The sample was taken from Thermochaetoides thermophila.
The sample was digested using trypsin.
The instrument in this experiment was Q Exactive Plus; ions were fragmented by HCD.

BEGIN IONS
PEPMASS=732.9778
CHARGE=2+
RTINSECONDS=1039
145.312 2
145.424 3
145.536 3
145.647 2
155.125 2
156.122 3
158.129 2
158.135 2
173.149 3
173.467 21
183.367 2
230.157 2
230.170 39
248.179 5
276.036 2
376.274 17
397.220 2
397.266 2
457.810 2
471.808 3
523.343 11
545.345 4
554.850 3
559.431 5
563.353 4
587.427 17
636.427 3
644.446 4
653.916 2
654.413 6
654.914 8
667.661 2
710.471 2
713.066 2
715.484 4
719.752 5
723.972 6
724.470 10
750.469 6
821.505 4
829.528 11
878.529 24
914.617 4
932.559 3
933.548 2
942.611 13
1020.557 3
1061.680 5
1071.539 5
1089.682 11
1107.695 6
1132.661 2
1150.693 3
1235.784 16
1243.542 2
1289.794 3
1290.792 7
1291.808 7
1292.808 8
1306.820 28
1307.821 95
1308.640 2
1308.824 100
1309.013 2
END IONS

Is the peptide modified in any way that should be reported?
Yes: a TMT 6/10/11-plex tag on the N-terminus, a TMT 6/10/11-plex tag on K1 and a TMT 6/10/11-plex tag on K7.

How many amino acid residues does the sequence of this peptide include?
7 residues long.

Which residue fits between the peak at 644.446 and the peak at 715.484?
The interval measures 71.038 and matches alanine (A), residue mass 71.037.

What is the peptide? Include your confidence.
(+229.16)-K(+229.16)GANLFK(+229.16) [0.99]

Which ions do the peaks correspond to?
intact tag: 230.170
y1: 376.274
b5^2: 471.808
y2: 523.343
b6^2: 545.345
a1: 559.431
b1: 587.427
y3: 636.427
b2: 644.446
b3: 715.484
precursor-18^2: 723.972
precursor-17^2: 724.470
y4: 750.469
y5: 821.505
b4: 829.528
y6: 878.529
a5: 914.617
b5: 942.611
a6: 1061.680
b6: 1089.682

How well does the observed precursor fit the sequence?
The expected m/z is 732.9789, making the error -1.5 ppm.